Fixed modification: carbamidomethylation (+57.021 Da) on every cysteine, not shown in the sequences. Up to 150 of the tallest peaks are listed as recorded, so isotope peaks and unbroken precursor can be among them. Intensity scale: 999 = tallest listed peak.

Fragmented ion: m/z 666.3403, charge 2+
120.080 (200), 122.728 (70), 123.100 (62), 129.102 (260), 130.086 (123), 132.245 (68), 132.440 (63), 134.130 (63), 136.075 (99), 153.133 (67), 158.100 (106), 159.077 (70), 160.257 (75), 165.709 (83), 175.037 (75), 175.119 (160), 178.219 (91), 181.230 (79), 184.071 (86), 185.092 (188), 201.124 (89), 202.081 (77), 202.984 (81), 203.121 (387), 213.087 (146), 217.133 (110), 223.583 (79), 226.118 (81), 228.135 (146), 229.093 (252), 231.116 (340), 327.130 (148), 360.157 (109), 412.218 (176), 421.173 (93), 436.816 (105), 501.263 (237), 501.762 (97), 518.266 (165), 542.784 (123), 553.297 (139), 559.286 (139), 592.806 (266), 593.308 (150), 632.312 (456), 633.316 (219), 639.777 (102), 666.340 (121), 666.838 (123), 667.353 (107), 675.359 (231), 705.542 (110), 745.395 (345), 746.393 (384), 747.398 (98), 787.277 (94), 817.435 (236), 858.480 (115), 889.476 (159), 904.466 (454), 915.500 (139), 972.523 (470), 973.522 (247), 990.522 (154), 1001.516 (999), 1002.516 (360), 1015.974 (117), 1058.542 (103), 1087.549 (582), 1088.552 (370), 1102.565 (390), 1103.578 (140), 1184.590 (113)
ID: FPDGGLINGATNR, very high
Elemental formula: C57H90N18O19 | Monoisotopic mass: 1330.6630 Da | Precursor mass error: +2.3 ppm | Backbone bonds with an ion: 9 of 12 | From protein: Two component regulator three Y domain protein (Fjoh_0602, A5FMD2) | Residues the ladder does not order: G9-N12
Fragment matches: 120.080 [immonium F]; 175.119 [y1+]; 217.133 [a2+]; 228.135 [int GGL]; 327.130 [int PDGG]; 360.157 [b3+]; 518.266 [y5+]; 553.297 [int PDGGLI]; 592.806 [y12++]; 593.308 [y12++ iso1]; 632.312 [y6+]; 633.316 [y6+ iso1]; 666.340 [p++]; 666.838 [p++ iso1]; 745.395 [y7+]; 858.480 [y8+]; 915.500 [y9+]; 972.523 [y10+]; 973.522 [y10+ iso1]; 1087.549 [y11+]; 1088.552 [y11+ iso1]; 1184.590 [y12+]

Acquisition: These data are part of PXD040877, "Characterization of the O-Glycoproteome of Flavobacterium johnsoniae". Sample source (organism): Flavobacterium johnsoniae UW101. Sample details: strain: UW101; extract: SDS-PAGE gel bands, trypsin digest. The enzyme used for digestion was trypsin. Data acquired on Orbitrap Fusion Lumos.